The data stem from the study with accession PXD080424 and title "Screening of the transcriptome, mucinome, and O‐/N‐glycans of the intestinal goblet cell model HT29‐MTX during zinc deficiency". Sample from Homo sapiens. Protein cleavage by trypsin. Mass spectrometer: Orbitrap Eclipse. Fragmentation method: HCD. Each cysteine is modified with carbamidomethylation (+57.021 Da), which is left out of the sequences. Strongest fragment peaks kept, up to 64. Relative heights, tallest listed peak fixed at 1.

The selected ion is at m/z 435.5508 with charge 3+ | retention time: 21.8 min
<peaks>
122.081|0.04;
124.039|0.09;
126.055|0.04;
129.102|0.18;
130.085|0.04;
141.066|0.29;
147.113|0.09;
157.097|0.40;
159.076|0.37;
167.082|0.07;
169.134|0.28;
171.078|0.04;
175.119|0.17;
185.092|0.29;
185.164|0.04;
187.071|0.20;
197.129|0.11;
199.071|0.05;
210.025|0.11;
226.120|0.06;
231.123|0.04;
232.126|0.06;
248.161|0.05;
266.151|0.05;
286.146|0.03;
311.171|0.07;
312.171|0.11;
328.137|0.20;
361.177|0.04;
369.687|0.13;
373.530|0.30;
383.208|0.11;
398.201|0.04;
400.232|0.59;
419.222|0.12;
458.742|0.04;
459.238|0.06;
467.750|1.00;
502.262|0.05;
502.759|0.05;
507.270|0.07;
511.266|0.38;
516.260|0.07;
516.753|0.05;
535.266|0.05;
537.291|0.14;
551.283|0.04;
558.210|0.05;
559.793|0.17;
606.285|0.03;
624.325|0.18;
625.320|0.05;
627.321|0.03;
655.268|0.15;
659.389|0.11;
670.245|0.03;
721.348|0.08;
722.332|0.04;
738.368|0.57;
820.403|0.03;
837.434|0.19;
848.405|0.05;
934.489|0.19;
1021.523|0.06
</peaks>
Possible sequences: {"GEPSPVNSHPQR": "99%"}
Modified residues: none
Chemical formula: C54H85N19O19
Monoisotopic mass: 1303.6269 Da
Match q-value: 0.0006
Taxon: Homo sapiens
Measured neutral mass: 1303.631 Da
Specificity: one end was not made by the enzyme
Order taken from the database: G1-E2, P10-Q11
Annotated peaks: 175.119 = y1, 400.232 = y3, 537.291 = y4, 624.325 = y5, 738.368 = y6, 369.687 = y6(2+), 837.434 = y7, 419.222 = y7(2+), 934.489 = y8, 467.750 = y8(2+), 1021.523 = y9, 511.266 = y9(2+), 559.793 = y10(2+), 373.530 = y10(3+), 187.071 = b2, 383.208 = y3-NH3, 721.348 = y6-NH3, 361.177 = y6-NH3(2+), 820.403 = y7-NH3, 458.742 = y8-H2O(2+), 459.238 = y8-NH3(2+), 502.262 = y9-H2O(2+), 551.283 = y10-NH3(2+), 159.076 = a2, 157.097 = int PS-CO, 167.082 = int PS-H2O, 169.134 = int PV-CO, 185.092 = int PS, 197.129 = int PV, 226.120 = int PQ, 311.171 = int PVN, 535.266 = int PVNSH, 502.759 = y9-H2O(2+)+i